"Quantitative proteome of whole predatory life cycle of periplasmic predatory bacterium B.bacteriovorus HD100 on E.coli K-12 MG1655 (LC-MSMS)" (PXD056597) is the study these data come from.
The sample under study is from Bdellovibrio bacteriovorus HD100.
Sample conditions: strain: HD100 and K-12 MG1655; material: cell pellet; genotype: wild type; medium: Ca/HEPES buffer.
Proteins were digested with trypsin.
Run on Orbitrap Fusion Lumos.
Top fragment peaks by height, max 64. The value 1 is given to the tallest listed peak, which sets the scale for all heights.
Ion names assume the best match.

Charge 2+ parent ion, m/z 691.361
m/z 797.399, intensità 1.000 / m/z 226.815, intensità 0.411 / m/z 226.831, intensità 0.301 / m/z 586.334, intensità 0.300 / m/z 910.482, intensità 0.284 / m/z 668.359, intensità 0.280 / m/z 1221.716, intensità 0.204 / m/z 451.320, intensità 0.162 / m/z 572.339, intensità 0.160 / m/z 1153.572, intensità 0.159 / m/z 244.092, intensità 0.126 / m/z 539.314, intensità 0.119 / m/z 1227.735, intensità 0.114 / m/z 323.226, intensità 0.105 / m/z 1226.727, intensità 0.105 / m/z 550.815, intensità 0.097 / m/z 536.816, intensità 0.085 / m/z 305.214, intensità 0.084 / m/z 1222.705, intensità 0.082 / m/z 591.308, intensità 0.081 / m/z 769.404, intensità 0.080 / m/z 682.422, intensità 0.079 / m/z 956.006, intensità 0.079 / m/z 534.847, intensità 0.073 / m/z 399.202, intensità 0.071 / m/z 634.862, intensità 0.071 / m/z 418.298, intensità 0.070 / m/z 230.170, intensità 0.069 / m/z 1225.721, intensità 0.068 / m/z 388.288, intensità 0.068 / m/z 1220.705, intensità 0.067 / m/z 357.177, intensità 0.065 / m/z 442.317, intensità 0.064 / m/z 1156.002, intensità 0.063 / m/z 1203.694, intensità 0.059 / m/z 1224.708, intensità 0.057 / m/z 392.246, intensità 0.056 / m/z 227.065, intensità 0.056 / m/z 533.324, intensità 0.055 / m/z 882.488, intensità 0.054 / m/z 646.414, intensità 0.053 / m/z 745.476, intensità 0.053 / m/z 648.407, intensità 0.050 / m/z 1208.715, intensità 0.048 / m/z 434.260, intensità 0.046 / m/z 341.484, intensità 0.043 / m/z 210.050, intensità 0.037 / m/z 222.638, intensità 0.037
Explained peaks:
| m/z | ion |
|---|---|
| 392.25 | b1+ |
| 539.31 | b2+ |
| 668.36 | b3+ |
| 797.40 | b4+ |
| 910.48 | b5+ |
| 1153.57 | b7+ |
| 769.40 | a4+ |
| 882.49 | a5+ |
| 357.18 | internal IQD |
| 305.21 | whole tag |
Best hit: (tmtpro)-SFEEIQDLP (75%); or another sequence or form (25%)